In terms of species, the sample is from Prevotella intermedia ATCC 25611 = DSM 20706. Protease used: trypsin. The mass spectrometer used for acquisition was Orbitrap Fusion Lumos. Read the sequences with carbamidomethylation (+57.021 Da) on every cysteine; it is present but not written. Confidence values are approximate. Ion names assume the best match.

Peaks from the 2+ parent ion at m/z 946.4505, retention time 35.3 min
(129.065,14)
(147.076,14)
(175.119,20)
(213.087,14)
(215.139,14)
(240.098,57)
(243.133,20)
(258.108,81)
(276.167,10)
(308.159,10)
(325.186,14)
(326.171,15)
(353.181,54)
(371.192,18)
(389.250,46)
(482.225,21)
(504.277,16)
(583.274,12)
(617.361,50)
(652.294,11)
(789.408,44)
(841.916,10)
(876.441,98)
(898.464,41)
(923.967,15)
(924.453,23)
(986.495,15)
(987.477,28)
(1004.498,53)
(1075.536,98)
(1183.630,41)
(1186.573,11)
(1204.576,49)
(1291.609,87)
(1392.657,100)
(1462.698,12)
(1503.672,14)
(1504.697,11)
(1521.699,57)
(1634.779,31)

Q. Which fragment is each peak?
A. 175.12 is y(1)+ | 215.14 is int(LT) | 240.10 is b(2)-H2O+ | 243.13 is int(LE) | 258.11 is b(2)+ | 276.17 is y(2)+ | 353.18 is b(3)-H2O+ | 371.19 is b(3)+ | 389.25 is y(3)+ | 482.23 is b(4)-H2O+ | 504.28 is y(4)+ | 583.27 is b(5)-H2O+ | 617.36 is y(5)+ | 789.41 is y(7)+ | 876.44 is y(8)+ | 986.50 is y(9)-H2O+ | 987.48 is y(9)-NH3+ | 1004.50 is y(9)+ | 1075.54 is y(10)+ | 1186.57 is y(11)-H2O+ | 1204.58 is y(11)+ | 1291.61 is y(12)+ | 1392.66 is y(13)+ | 1521.70 is y(14)+ | 1634.78 is y(15)+

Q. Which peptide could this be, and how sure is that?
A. EQLETSEAQSGDIDLTR (almost certain, 99%)

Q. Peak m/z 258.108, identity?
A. The ion b(2)+ gives the peak at m/z 258.108; it corresponds to the first 2 residues (EQ), charge 1+.